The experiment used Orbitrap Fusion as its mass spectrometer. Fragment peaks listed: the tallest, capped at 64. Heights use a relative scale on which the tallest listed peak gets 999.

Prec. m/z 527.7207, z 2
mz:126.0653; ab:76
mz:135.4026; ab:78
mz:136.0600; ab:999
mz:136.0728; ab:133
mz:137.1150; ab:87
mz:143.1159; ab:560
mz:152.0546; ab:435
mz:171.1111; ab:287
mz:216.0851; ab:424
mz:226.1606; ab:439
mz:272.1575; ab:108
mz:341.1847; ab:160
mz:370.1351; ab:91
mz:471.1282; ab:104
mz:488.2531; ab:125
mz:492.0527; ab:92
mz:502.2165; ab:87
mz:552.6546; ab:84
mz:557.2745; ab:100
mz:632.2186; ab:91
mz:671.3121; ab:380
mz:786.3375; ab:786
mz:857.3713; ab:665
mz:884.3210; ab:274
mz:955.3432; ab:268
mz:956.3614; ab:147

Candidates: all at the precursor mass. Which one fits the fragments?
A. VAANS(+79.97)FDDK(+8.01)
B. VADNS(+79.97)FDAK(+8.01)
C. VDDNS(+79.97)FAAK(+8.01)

Option B: VADNS(+79.97)FDAK(+8.01).

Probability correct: 99%
Fragment annotation: 786.34 y7-H3PO4 | 857.37 y8-H3PO4 | 143.12 a2 | 226.16 y2 | 671.31 y6-H3PO4 | 171.11 b2 | 884.32 y7 | 955.34 y8 | 341.18 y3 | 956.36 y8 M+1 | 488.25 y4 | 557.27 y5-H3PO4 | 137.12 y1-H2O